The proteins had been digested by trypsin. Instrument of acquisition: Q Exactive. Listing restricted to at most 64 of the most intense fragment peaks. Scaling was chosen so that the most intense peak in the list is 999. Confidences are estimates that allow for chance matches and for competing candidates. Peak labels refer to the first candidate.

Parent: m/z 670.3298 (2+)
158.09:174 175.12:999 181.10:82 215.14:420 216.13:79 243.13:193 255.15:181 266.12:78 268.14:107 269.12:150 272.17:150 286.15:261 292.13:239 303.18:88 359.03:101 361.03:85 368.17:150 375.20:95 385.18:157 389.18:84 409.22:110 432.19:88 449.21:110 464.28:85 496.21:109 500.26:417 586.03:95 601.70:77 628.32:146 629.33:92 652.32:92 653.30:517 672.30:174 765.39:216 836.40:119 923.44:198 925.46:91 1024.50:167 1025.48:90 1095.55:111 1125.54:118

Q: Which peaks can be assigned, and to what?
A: 158.09 (y_1-NH3+), 175.12 (y_1+), 286.15 (y_2-NH3+), 303.18 (y_2+), 375.20 (b_6++), 389.18 (b_3+), 836.40 (b_7+), 923.44 (b_8+)

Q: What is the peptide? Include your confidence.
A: M[Oxidation]LQFRGSSNQR [very high]

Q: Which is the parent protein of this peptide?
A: Uncharacterized protein (ERS027659_05309, A0A655ASQ6), residues 1 to 11.

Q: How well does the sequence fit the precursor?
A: The expected m/z is 670.3304, making the error -0.9 ppm.

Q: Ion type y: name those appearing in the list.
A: y1 and y2.